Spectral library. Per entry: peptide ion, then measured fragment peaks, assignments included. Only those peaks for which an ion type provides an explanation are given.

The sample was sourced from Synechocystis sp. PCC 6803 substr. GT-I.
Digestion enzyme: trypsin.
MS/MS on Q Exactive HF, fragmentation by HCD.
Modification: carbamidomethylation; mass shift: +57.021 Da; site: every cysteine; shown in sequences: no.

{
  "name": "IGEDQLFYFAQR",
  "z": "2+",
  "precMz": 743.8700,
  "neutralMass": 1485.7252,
  "mz": [120.081, 136.076, 143.118, 159.077, 171.113, 175.119, 187.071, 244.093, 272.160, 284.088, 300.155, 302.098, 303.177, 355.124, 357.174, 373.136, 374.215, 397.172, 415.182, 430.157, 504.252, 515.247, 521.283, 525.230, 526.213, 543.242, 628.328, 656.323, 667.319, 684.346, 831.415, 944.499, 1055.532, 1072.558, 1187.585, 1316.626, 1356.625, 1373.650],
  "rel": [66, 37, 40, 54, 201, 145, 94, 142, 29, 28, 105, 89, 85, 58, 62, 44, 204, 31, 120, 78, 35, 46, 311, 63, 79, 132, 33, 39, 32, 583, 999, 489, 75, 202, 227, 61, 34, 219],
  "ann": ["immonium F", "immonium Y", "a2", "int(GE-CO)", "b2", "y1", "int(GE)", "int(DQ)", "a3", "int(GED-H2O)", "b3", "int(GED)", "y2", "int(EDQ-H2O)", "int(DQL)", "int(EDQ)", "y3", "b4-H2O", "b4", "int(GEDQ)", "y4-NH3", "a5", "y4", "b5-H2O", "b5-NH3", "b5", "a6", "b6", "y5-NH3", "y5", "y6", "y7", "y8-NH3", "y8", "y9", "y10", "y11-NH3", "y11"]
}
Posterior probability: 0.99

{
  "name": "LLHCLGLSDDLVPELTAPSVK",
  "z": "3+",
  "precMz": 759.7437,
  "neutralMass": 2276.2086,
  "mz": [199.108, 201.123, 227.103, 318.093, 340.188, 364.234, 430.266, 462.263, 471.269, 501.306, 512.275, 524.263, 562.774, 602.351, 637.350, 666.379, 694.371, 715.435, 807.455, 844.479, 894.486, 923.524, 941.531, 1009.516, 1040.597, 1124.541, 1209.632, 1219.615, 1237.625, 1308.695, 1336.694],
  "rel": [105, 46, 186, 84, 61, 38, 272, 36, 490, 69, 46, 37, 199, 136, 63, 85, 62, 210, 141, 105, 27, 31, 999, 34, 31, 381, 41, 37, 304, 29, 173],
  "ann": ["int(PE-CO)", "int(LS)", "int(PE)", "int(SDD)", "int(PEL)", "b3", "y4", "y9-H2O 2+", "y9 2+", "y5", "int(PELTA)", "b4", "b10 2+", "y6", "b5", "a6", "b6", "y7", "b7", "y8", "b8", "y9-H2O", "y9", "b9", "y10", "b10", "a11", "b11-H2O", "b11", "a12", "b12"]
}
Posterior probability: 0.99

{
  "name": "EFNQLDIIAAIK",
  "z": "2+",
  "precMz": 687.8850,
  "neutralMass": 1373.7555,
  "mz": [101.071, 102.055, 120.081, 129.102, 130.086, 147.113, 201.124, 227.175, 229.118, 242.150, 243.109, 249.124, 256.166, 259.108, 260.197, 262.119, 277.119, 331.234, 342.203, 356.193, 369.249, 373.151, 390.177, 391.157, 402.271, 413.240, 471.219, 483.803, 501.209, 515.355, 614.294, 628.440, 743.466, 856.551, 967.582, 984.610, 1081.631, 1098.652],
  "rel": [144, 161, 615, 194, 154, 440, 105, 73, 151, 87, 384, 807, 70, 375, 239, 76, 224, 252, 256, 64, 96, 480, 315, 78, 551, 240, 75, 91, 248, 383, 104, 355, 999, 771, 189, 229, 66, 305],
  "ann": ["immonium Q", "a1", "immonium F", "y1-H2O", "y1-NH3", "y1", "int(LD-CO)", "int(II)", "int(LD)", "int(QL)", "int(NQ)", "a2", "int(IAA)", "b2-H2O", "y2", "int(FN)", "b2", "y3", "int(LDI)", "int(NQL)", "int(IIAA)", "b3-H2O", "int(FNQ)", "b3", "y4", "int(DIIA)", "int(NQLD)", "y9-H2O 2+", "b4-H2O", "y5", "b5-H2O", "y6", "y7", "y8", "y9-NH3", "y9", "y10-NH3", "y10"]
}
Posterior probability: 0.99

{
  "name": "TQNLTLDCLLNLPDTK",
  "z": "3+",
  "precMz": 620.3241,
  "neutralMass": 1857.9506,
  "mz": [129.103, 133.043, 147.113, 200.140, 213.087, 228.134, 229.119, 230.113, 230.150, 248.161, 276.064, 311.171, 314.134, 329.182, 330.166, 341.218, 344.157, 356.194, 363.188, 389.149, 429.246, 442.231, 457.241, 460.240, 540.278, 541.265, 555.314, 558.290, 573.325, 653.362, 670.343, 671.378, 687.367, 783.425, 786.401, 800.452, 913.537, 928.417, 946.429, 1041.503, 1042.493, 1059.513, 1188.594],
  "rel": [69, 143, 52, 153, 95, 220, 57, 248, 53, 465, 98, 28, 108, 27, 48, 58, 142, 30, 65, 57, 56, 122, 178, 999, 123, 29, 51, 162, 250, 59, 124, 90, 581, 85, 85, 569, 118, 114, 107, 51, 48, 71, 54],
  "ann": ["y1-H2O", "immonium C(cam)", "y1", "int(NL-CO)", "b2-NH3", "int(NL)", "int(LD)", "b2", "y2-H2O", "y2", "int(DC)", "int(NLT-H2O)", "int(PDT)", "int(NLT)", "int(TLD)", "int(LLN)", "b3", "int(QNL)", "y3", "int(LDC)", "a4", "y4-H2O", "b4", "y4", "b5-H2O", "b5-NH3", "y5-H2O", "b5", "y5", "b6-H2O", "y6-NH3", "b6", "y6", "y7-NH3", "b7", "y7", "y8", "b8-H2O", "b8", "b9-H2O", "b9-NH3", "b9", "y10"]
}
Posterior probability: 0.99